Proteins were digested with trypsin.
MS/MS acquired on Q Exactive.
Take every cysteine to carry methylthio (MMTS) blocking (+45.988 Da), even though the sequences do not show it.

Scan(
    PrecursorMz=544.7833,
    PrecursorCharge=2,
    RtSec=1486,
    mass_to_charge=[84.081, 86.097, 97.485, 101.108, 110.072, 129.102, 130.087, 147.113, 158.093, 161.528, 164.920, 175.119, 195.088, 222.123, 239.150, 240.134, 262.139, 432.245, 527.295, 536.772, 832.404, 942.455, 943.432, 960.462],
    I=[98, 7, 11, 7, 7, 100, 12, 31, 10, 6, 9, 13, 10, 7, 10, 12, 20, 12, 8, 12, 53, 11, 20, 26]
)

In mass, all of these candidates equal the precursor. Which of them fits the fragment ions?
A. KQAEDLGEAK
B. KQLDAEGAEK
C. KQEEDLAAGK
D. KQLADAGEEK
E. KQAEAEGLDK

Choice E (KQAEAEGLDK).

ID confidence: 0.99
Peak labels: y1-H2O at 129.102, imm. K-NH3 at 84.081, y8 at 832.404, y1 at 147.113, y9 at 960.462, y2 at 262.139, y9-NH3 at 943.432, y1-NH3 at 130.087, y4 at 432.245, b2-NH3 at 240.134, b9 at 942.455, b2-H2O at 239.150, a1 at 101.108, imm. L/I at 86.097